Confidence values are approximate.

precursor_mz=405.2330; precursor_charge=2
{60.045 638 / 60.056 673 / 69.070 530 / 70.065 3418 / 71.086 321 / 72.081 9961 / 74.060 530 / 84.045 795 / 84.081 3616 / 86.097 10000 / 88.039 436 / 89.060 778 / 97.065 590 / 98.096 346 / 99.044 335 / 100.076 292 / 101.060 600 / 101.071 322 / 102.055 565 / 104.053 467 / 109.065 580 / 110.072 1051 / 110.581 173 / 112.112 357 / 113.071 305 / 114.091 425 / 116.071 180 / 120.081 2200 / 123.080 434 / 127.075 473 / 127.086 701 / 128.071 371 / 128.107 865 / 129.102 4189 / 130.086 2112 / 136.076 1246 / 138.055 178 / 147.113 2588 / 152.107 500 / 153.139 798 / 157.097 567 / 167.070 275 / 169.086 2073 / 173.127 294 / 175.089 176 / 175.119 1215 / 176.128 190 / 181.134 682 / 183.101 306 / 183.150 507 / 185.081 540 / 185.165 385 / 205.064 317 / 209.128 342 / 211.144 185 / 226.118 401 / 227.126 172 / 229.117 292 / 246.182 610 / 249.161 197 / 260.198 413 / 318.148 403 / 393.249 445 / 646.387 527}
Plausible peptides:
* VGM[+15.9949]LFVK (0.95)
PTMs: oxidation on M3 | Precursor mass error: -0.3 ppm | Bonds covered: 4 of 6 | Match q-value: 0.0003 | Taxon: Saccharomyces cerevisiae | Precursor neutral mass: 808.451 Da
Labelled peaks:
86.097: L/I immonium
72.081: V immonium
129.102: a2
84.081: K-NH3 immonium
147.113: y1
120.081: F immonium
130.086: y1-NH3
246.182: y2
157.097: b2
104.053: M immonium
393.249: y3
318.148: int. GM[+15.9949]L
205.064: int. GM[+15.9949]

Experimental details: Source organism: Saccharomyces cerevisiae. The sample: material: purified Dot1p protein (gel band). enzyme=trypsin. Acquired on Q Exactive HF.